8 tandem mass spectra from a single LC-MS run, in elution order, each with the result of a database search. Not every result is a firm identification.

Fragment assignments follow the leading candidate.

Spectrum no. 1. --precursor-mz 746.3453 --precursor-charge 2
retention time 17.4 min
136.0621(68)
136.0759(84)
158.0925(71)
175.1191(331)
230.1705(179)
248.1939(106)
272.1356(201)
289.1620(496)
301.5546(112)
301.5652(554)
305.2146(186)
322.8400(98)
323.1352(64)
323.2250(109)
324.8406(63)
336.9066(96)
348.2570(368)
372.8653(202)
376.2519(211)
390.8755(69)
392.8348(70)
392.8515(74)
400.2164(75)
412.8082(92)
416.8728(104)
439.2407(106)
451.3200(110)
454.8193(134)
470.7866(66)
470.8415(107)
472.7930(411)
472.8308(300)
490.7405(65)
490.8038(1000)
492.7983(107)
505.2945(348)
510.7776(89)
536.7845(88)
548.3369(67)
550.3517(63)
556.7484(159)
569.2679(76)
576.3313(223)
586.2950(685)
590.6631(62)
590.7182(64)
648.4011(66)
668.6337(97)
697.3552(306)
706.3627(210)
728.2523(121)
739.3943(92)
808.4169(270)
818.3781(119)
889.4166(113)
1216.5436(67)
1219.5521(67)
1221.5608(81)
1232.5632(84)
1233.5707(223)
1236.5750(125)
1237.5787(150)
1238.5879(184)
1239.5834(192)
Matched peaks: {"136.0759": "imm. Y", "158.0925": "y1-NH3", "175.1191": "y1", "272.1356": "y2-NH3", "289.1620": "y2", "305.2146": "intact tag", "348.2570": "a1", "376.2519": "b1", "505.2945": "b2", "548.3369": "a3", "569.2679": "y5-NH3", "576.3313": "b3", "586.2950": "y5", "697.3552": "precursor-H3PO4^2", "739.3943": "b4", "808.4169": "b5-H3PO4", "818.3781": "y7-H3PO4", "889.4166": "y8-H3PO4"}
Best hit: (+304.21)-AEAYS(+79.97)PAENR (99%)
Modifications: a TMTpro tag on the N-terminus and phosphorylation on S5
Chemical formula: C54[13C]7H96N15[15N]2O24P

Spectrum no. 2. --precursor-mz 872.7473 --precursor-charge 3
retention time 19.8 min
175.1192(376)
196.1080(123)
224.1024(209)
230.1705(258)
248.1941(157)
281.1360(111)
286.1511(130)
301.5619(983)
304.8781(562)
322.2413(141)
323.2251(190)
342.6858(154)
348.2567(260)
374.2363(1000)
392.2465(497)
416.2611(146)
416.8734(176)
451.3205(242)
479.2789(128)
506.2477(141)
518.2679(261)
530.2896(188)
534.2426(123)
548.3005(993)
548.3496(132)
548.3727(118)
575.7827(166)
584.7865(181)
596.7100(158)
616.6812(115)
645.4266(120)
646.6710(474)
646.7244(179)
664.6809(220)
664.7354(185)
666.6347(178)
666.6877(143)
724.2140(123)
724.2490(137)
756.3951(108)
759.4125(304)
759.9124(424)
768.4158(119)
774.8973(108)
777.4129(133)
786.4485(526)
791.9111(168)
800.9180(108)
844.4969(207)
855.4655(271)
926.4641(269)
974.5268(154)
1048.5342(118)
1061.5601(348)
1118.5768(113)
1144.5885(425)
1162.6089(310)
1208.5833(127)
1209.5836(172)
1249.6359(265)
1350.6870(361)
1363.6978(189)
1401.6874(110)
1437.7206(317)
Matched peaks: {"175.1192": "y1", "286.1511": "y2-NH3", "392.2465": "b1", "416.2611": "y3", "479.2789": "b2", "548.3005": "b3-H3PO4", "584.7865": "b11-H3PO4^2", "786.4485": "y7", "855.4655": "y8-H2O", "974.5268": "y9", "1061.5601": "y10", "1144.5885": "y11-H2O", "1162.6089": "y11", "1249.6359": "y12", "1350.6870": "y13", "1437.7206": "y14"}
Best hit: (+304.21)-SSS(+79.97)PGAGGGHSTSTSTSPATTLQR (99%)
Modifications: a TMTpro tag on the N-terminus and phosphorylation on S3
Chemical formula: C96[13C]7H172N31[15N]2O44P

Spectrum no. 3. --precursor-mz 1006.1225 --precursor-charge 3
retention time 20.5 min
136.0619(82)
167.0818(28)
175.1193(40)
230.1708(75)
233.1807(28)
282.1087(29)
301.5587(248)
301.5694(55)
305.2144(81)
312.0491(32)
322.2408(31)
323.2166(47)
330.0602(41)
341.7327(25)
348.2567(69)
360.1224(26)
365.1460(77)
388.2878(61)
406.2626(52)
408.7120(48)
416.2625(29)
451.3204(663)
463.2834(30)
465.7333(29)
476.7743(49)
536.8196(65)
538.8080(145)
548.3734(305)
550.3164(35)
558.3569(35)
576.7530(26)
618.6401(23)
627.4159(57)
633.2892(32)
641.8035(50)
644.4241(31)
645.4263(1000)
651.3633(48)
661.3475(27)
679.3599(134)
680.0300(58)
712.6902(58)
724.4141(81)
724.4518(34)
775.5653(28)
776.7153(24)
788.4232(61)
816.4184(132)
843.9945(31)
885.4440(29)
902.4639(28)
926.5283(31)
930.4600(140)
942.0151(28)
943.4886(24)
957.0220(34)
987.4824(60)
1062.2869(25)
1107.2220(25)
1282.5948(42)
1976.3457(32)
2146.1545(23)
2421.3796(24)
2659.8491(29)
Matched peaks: {"305.2144": "intact tag", "323.2166": "y3^2", "360.1224": "int. PM(+15.99)D", "406.2626": "b1", "408.7120": "b5^2", "451.3204": "y1", "463.2834": "b2", "465.7333": "b6^2", "548.3734": "y2", "550.3164": "b3", "627.4159": "y3-H2O", "645.4263": "y3", "651.3633": "a4", "661.3475": "b4-H2O", "679.3599": "b4", "788.4232": "a5", "816.4184": "b5", "902.4639": "a6", "926.5283": "y6-H3PO4", "930.4600": "b6", "987.4824": "b7", "1282.5948": "b10-CH4SO"}
Best hit: (+304.21)-TGSEHNGPM(+15.99)DGQSGSETS(+79.97)PDPPK(+304.21) (85%); alternatively (+304.21)-TGSEHNGPM(+15.99)DGQSGSET(+79.97)SPDPPK(+304.21) (5%)
Localization is not certain.
Modifications: a TMTpro tag on the N-terminus, oxidation on M9, phosphorylation on S18 and a TMTpro tag on K23
Chemical formula: C108[13C]14H193N30[15N]4O50PS

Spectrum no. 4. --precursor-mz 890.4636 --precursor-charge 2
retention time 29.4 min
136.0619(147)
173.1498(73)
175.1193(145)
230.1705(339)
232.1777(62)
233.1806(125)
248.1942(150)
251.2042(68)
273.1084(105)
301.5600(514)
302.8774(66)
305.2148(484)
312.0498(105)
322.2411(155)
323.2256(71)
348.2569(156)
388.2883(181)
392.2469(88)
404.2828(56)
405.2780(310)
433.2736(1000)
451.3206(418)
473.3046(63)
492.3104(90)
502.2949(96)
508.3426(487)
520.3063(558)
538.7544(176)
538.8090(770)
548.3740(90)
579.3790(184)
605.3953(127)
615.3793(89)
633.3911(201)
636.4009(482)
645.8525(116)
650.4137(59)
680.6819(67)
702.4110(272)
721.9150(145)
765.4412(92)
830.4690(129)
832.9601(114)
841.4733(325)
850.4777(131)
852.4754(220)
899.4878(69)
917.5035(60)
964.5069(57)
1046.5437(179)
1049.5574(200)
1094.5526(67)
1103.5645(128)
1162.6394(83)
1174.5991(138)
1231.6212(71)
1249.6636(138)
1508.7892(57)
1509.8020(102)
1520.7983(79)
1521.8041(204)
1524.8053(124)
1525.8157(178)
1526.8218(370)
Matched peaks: {"305.2148": "intact tag", "405.2780": "a1", "433.2736": "b1", "451.3206": "y1", "492.3104": "a2", "502.2949": "b2-H2O", "508.3426": "y2", "520.3063": "b2", "579.3790": "y3", "605.3953": "a3", "615.3793": "b3-H2O", "633.3911": "b3", "636.4009": "y4", "702.4110": "b4-H3PO4", "765.4412": "y5", "830.4690": "b5-H3PO4", "841.4733": "precursor-H3PO4^2", "852.4754": "y6", "917.5035": "b6-H3PO4", "1046.5437": "b7-H3PO4", "1049.5574": "y8-H3PO4", "1103.5645": "b8-H3PO4", "1162.6394": "y9-H3PO4", "1174.5991": "b9-H3PO4", "1231.6212": "b10-H3PO4", "1249.6636": "y10-H3PO4"}
Best hit: (+304.21)-QSLS(+79.97)QSEGAGK(+304.21) (99%)
Modifications: a TMTpro tag on the N-terminus, phosphorylation on S4 and a TMTpro tag on K11
Chemical formula: C59[13C]14H125N16[15N]4O28P

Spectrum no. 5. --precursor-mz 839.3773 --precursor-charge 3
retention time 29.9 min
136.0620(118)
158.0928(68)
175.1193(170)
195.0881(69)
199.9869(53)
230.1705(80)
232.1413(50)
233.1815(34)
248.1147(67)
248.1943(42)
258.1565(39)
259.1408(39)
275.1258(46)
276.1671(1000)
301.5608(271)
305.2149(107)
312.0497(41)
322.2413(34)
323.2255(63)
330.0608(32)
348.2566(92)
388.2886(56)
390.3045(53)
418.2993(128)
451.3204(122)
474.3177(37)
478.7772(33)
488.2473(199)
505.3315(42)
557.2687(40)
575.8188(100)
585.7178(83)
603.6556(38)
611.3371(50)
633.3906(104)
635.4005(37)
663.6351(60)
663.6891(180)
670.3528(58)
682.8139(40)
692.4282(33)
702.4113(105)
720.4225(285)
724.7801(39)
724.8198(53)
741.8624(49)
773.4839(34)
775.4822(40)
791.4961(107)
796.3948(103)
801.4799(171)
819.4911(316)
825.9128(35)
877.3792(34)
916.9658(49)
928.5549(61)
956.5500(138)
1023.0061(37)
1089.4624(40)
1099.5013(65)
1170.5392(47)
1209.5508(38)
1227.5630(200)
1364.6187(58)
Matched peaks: {"158.0928": "y1-NH3", "175.1193": "y1", "195.0881": "int. HG", "258.1565": "y2-H2O", "259.1408": "y2-NH3", "275.1258": "int. HH", "276.1671": "y2", "305.2149": "intact tag", "390.3045": "a1", "418.2993": "b1", "478.7772": "b6^2", "488.2473": "y4", "505.3315": "b2", "557.2687": "y5-H3PO4", "575.8188": "b8^2", "611.3371": "b9^2", "633.3906": "b3", "670.3528": "y6-H3PO4", "692.4282": "a4", "702.4113": "b4-H2O", "720.4225": "b4", "791.4961": "a5", "801.4799": "b5-H2O", "819.4911": "b5", "825.9128": "b14-H3PO4^2", "928.5549": "a6", "956.5500": "b6"}
Best hit: (+304.21)-LSQSVHHGASSEGS(+79.97)LS(+79.97)PDTR (60%); alternatively (+304.21)-LSQSVHHGASS(+79.97)EGSLS(+79.97)PDTR (20%); alternatively (+304.21)-LSQSVHHGAS(+79.97)SEGSLS(+79.97)PDTR (15%)
Localization is not certain.

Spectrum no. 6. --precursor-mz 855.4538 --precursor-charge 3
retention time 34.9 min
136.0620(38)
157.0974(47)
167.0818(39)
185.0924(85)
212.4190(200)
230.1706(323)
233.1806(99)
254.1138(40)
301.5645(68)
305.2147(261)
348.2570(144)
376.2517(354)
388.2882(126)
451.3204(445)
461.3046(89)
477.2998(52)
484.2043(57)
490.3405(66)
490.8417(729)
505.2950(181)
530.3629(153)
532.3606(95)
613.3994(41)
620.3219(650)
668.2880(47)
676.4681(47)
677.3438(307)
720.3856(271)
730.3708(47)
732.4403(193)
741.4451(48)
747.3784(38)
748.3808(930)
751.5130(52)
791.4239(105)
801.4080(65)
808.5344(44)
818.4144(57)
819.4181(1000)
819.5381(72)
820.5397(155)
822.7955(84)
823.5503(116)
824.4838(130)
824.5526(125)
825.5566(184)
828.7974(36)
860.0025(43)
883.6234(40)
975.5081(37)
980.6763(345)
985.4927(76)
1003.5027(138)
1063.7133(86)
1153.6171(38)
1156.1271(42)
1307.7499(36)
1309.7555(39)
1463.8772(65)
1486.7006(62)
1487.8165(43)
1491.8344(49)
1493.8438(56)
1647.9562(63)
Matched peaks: {"157.0974": "int. PS-CO", "167.0818": "int. PS-H2O", "185.0924": "int. PS", "305.2147": "intact tag", "348.2570": "a1", "376.2517": "b1", "451.3204": "y1", "477.2998": "a2", "490.8417": "y3^2", "505.2950": "b2", "530.3629": "int. PK(+304.21)", "532.3606": "y4-H3PO4^2", "620.3219": "b3", "677.3438": "b4", "720.3856": "a5", "730.3708": "b5-H2O", "732.4403": "y8-H3PO4^2", "748.3808": "b5", "791.4239": "a6", "801.4080": "b6-H2O", "819.4181": "b6", "822.7955": "precursor-H3PO4^3", "824.4838": "y10-H3PO4^2", "860.0025": "y11-H3PO4^2", "883.6234": "y2", "975.5081": "a8", "980.6763": "y3", "985.4927": "b8-H2O", "1003.5027": "b8", "1063.7133": "y4-H3PO4", "1463.8772": "y8-H3PO4", "1486.7006": "b13-H3PO4", "1647.9562": "y10-H3PO4"}
Best hit: (+304.21)-AEDGAAPSPSSET(+79.97)PK(+304.21)K(+304.21) (98%)
Modifications: a TMTpro tag on the N-terminus, phosphorylation on T13, a TMTpro tag on K15 and a TMTpro tag on K16
Chemical formula: C89[13C]21H182N21[15N]6O39P

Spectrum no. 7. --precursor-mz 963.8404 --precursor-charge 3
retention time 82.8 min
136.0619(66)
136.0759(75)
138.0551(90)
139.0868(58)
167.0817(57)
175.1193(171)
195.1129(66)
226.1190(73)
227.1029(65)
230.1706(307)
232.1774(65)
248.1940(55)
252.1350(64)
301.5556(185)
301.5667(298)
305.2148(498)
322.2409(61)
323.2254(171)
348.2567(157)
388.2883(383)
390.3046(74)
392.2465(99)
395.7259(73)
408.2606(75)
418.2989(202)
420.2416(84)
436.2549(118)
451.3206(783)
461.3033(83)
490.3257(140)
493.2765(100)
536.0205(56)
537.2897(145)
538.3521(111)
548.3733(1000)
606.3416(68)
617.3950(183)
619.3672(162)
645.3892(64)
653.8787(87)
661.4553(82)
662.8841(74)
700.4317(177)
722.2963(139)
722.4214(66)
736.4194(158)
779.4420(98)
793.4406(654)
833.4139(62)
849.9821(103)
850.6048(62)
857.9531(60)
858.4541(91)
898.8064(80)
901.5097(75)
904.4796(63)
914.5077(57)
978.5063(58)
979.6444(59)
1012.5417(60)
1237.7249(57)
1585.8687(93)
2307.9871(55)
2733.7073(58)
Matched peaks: {"305.2148": "intact tag", "390.3046": "a1", "418.2989": "b1", "451.3206": "y1", "490.3257": "b3^2", "548.3733": "y2", "617.3950": "y3-H3PO4", "619.3672": "b5^2", "653.8787": "b6-H2O^2", "662.8841": "b6^2", "736.4194": "b7^2", "793.4406": "b8^2", "849.9821": "b9^2", "850.6048": "b2", "979.6444": "b3", "1237.7249": "b5", "1585.8687": "b8"}
Best hit: (+304.21)-LK(+304.21)EEESFNIQNSM(+15.99)S(+79.97)PK(+304.21) (95%); alternatively (+304.21)-LK(+304.21)EEESFNIQNS(+79.97)M(+15.99)SPK(+304.21) (5%)
Localization is not certain.
Modifications: a TMTpro tag on the N-terminus, a TMTpro tag on K2, oxidation on M13, phosphorylation on S14 and a TMTpro tag on K16
Chemical formula: C104[13C]21H205N24[15N]6O42PS

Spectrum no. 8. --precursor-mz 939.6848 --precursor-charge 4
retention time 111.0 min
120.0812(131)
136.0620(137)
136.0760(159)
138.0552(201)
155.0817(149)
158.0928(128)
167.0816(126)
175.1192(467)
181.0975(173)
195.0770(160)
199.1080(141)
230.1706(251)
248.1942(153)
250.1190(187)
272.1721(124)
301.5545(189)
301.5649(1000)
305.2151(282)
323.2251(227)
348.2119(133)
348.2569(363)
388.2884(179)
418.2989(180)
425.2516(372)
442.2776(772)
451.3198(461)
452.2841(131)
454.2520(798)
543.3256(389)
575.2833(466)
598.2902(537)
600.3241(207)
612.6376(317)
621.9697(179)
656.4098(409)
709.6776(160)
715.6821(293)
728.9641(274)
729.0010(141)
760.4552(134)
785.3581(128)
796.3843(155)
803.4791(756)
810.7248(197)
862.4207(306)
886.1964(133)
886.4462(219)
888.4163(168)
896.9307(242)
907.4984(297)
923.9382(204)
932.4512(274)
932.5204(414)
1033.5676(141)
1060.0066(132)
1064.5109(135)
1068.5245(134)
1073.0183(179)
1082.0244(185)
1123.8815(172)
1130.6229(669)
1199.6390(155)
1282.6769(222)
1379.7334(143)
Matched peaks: {"120.0812": "imm. F", "155.0817": "int. PG", "158.0928": "y1-NH3", "175.1192": "y1", "181.0975": "int. PT-H2O", "199.1080": "int. PT", "305.2151": "intact tag", "348.2119": "b3^2", "425.2516": "y4-NH3", "442.2776": "y4", "452.2841": "b1", "454.2520": "b5^2", "543.3256": "y5", "575.2833": "b12^3", "600.3241": "y11-H3PO4^2", "656.4098": "y6", "803.4791": "y7", "862.4207": "b12^2", "896.9307": "b13-H3PO4^2", "907.4984": "b5", "932.4512": "b14-H3PO4^2", "932.5204": "y8", "1033.5676": "y9", "1082.0244": "b17-H3PO4^2", "1130.6229": "y10", "1199.6390": "y11-H3PO4"}
Best hit: (+304.21)-FSRPDESSQNRDS(+79.97)APTTPTS(+79.97)PTEFLTPGLR (65%); alternatively (+304.21)-FSRPDES(+79.97)SQNRDSAPTTPTS(+79.97)PTEFLTPGLR (15%); alternatively (+304.21)-FSRPDESS(+79.97)QNRDSAPTTPTS(+79.97)PTEFLTPGLR (10%)
Localization is not certain.

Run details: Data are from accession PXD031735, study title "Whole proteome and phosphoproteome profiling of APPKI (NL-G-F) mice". The sample derives from Mus musculus. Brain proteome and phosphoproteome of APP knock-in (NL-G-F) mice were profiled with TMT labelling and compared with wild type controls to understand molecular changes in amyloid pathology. Sample details: material: brain. The proteins had been digested by trypsin. Acquired on Q Exactive HF with HCD.